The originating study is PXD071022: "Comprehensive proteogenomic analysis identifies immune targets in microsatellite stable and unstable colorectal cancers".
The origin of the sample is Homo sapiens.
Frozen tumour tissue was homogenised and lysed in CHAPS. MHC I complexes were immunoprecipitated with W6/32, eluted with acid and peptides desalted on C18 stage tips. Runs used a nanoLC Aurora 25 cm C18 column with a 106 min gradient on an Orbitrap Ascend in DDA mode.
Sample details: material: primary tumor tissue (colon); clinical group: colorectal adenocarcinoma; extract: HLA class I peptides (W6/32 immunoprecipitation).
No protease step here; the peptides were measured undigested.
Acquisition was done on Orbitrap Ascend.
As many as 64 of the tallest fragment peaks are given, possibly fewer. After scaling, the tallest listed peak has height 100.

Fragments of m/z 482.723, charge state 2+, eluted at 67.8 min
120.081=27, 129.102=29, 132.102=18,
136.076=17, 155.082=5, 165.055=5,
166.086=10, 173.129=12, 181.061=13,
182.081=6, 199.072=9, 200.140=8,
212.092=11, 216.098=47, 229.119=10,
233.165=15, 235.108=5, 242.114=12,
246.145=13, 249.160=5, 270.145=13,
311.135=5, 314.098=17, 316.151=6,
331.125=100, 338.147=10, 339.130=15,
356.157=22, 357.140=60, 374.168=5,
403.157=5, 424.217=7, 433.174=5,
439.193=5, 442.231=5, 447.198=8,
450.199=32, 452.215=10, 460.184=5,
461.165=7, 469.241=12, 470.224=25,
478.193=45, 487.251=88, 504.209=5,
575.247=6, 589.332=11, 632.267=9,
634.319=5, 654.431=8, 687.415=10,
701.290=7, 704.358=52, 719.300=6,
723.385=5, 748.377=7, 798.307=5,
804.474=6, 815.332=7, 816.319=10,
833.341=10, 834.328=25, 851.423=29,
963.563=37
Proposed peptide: SQDFPGSNL
Confidence in the match: firm
Other contenders: none found
Modified residues: none; Chemical formula: C41H61N11O16; Calculated monoisotopic mass: 963.4298 Da; Explained intensity: 53%; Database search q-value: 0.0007; From protein: Protein C-ets-2 (ETS2, P15036); Residues: 255-263; Measured neutral mass: 963.431 Da; Order taken from the database: S1-Q2
Peaks accounted for: 120.081 imm F | 132.102 y1 | 155.082 int(PG) | 199.072 b2-NH3 | 216.098 b2 | 229.119 y2-NH3 | 242.114 int(PGS) | 246.145 y2 | 314.098 b3-NH3 | 316.151 y3-NH3 | 331.125 b3 | 356.157 int(PGSN) | 450.199 a4 | 460.184 b4-H2O | 461.165 b4-NH3 | 469.241 y5-H2O | 470.224 y5-NH3 | 478.193 b4 | 487.251 y5 | 575.247 b5 | 632.267 b6 | 634.319 y6 | 701.290 b7-H2O | 719.300 b7 | 815.332 b8-H2O | 816.319 b8-NH3 | 833.341 b8